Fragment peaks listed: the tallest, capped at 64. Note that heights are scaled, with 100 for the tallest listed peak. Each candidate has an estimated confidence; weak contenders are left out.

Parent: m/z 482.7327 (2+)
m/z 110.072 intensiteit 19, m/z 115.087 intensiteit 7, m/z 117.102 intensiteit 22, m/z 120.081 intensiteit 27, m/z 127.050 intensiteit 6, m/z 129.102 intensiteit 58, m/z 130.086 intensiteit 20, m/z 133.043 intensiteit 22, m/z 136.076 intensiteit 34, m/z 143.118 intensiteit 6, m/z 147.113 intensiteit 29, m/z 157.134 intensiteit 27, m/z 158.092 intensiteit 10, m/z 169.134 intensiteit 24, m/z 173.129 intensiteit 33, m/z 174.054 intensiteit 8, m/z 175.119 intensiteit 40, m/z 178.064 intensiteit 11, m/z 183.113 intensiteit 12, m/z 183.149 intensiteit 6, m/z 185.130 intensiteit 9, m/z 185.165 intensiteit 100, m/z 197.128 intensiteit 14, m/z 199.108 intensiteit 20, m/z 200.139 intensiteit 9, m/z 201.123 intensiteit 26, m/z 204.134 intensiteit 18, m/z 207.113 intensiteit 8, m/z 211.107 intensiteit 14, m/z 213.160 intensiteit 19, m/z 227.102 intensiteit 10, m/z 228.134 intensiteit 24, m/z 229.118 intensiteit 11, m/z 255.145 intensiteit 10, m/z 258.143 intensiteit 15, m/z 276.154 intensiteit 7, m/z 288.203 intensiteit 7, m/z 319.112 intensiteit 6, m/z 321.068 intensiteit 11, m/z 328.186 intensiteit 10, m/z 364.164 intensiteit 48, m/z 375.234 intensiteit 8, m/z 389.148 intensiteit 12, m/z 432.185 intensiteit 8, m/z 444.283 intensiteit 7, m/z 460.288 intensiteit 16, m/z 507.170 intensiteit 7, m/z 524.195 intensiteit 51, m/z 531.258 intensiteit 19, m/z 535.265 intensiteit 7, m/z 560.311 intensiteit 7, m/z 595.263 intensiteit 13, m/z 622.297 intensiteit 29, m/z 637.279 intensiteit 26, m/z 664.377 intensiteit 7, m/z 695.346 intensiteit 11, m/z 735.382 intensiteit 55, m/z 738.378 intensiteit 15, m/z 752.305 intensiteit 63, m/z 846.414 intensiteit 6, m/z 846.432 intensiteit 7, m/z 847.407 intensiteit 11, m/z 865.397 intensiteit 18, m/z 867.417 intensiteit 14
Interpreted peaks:
a2: 185.165
y6: 752.305
y1-H2O: 129.102
y4: 524.195
y3: 364.164
y1: 147.113
y5: 637.279
immonium C(cam): 133.043
y1-NH3: 130.086
b2: 213.160
y2: 204.134
y7: 865.397
internal DIC(cam): 389.148
b3: 328.186
y4-NH3: 507.170
Suggested sequence: VLDIC(cam)C(cam)GK [99%]
Modified residues: carbamidomethylation on C5 and carbamidomethylation on C6
Formula: C39H69N11O13S2
Theoretical neutral mass: 963.4518 Da
Bond coverage: 7 of 7
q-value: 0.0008
Observed mass: 963.451 Da

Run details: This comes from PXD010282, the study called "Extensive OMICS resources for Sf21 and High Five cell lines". Organisms in this study: Spodoptera frugiperda and Trichoplusia ni. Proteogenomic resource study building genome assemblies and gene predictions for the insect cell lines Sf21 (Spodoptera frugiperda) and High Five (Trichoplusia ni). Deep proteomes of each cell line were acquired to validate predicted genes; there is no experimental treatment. Sample conditions: strain: Sf21; material: cells; extract: tryptic peptides, high pH reversed-phase prefractionated; method: MaxQuant Andromeda peak list, HCD FTMS. For digestion, trypsin was used. Multiply charged fragments may be listed at their singly charged m/z, since the data were charge-deconvoluted.